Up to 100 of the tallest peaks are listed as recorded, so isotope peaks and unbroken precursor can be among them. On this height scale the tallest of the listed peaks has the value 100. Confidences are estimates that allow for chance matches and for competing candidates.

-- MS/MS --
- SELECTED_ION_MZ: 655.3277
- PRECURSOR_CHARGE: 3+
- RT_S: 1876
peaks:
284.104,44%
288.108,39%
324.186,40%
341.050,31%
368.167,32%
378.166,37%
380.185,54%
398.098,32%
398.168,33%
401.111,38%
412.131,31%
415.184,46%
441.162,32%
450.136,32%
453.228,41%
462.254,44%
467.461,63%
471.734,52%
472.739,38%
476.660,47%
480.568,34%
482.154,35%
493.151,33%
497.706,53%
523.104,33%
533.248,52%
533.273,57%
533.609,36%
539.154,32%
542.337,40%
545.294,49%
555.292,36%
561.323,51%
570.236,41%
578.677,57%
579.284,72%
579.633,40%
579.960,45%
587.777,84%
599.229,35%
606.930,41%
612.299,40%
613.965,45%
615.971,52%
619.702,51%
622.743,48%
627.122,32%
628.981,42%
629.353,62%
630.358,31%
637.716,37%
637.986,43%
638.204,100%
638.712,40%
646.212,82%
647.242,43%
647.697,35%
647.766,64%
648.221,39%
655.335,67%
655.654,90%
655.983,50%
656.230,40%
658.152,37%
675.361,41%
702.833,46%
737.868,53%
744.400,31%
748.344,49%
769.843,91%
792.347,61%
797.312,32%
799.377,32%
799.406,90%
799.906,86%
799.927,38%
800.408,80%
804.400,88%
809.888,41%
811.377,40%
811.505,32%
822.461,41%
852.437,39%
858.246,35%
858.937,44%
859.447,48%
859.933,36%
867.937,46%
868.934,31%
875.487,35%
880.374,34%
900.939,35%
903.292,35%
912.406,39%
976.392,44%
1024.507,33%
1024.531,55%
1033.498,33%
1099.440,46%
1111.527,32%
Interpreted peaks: 462.254 y4 | 533.273 y14^3+ | 533.609 y14^3+ M+1 | 561.323 y5 | 675.361 y6 | 799.406 y14^2+ | 799.906 y14^2+ M+1 | 800.408 y14^2+ M+2 | 804.400 y7 | 858.937 y15-18^2+ | 867.937 y15^2+ | 900.939 b16-17^2+
Shortlist: {"TQHPEIFGLHENVDISK": "55%"}
Neutral mass: 1962.961 Da

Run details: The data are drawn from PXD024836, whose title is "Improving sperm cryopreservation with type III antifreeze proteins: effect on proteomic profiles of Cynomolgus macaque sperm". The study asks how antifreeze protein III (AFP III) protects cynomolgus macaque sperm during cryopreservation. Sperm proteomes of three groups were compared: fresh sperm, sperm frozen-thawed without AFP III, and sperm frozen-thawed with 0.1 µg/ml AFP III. The sample: organism: Macaca fascicularis; material: sperm. The enzyme used for digestion was trypsin. The spectra were recorded on timsTOF Pro.